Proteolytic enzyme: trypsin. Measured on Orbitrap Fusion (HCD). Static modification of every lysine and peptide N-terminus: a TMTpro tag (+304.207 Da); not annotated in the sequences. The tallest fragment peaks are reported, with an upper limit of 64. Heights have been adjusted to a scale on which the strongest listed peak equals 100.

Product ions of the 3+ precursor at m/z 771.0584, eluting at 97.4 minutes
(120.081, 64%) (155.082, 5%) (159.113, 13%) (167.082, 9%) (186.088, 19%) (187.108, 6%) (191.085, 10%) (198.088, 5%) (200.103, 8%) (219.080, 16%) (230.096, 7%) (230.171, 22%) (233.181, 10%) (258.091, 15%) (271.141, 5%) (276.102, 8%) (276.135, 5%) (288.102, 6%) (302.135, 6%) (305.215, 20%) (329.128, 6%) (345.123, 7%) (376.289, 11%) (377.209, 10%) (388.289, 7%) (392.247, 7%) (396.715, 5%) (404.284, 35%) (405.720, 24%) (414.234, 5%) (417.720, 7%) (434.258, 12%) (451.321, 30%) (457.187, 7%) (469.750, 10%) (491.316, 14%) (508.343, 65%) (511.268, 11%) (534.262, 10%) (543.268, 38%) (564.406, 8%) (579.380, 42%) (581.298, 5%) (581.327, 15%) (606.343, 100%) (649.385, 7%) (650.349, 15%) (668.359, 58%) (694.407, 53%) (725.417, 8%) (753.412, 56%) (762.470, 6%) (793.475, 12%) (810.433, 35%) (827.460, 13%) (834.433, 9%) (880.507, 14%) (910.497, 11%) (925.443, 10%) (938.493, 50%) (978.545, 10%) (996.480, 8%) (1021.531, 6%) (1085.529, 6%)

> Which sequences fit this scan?
VSDFGQM(ox)ASGMSVDAGK 98%

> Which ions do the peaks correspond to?
m/z 120.081: imm(F)
m/z 159.113: internal-SV-CO
m/z 186.088: internal-GQ
m/z 187.108: internal-SV
m/z 191.085: internal-M(ox)A-CO
m/z 219.080: internal-M(ox)A
m/z 276.102: internal-QM(ox)
m/z 302.135: internal-SVD
m/z 305.215: whole tag
m/z 376.289: a1
m/z 404.284: b1
m/z 451.321: y1
m/z 491.316: b2
m/z 508.343: y2
m/z 579.380: y3
m/z 606.343: b3
m/z 694.407: y4
m/z 725.417: a4
m/z 753.412: b4
m/z 793.475: y5
m/z 810.433: b5
m/z 880.507: y6
m/z 910.497: a6
m/z 938.493: b6
m/z 1021.531: b7-CH4SO
m/z 1085.529: b7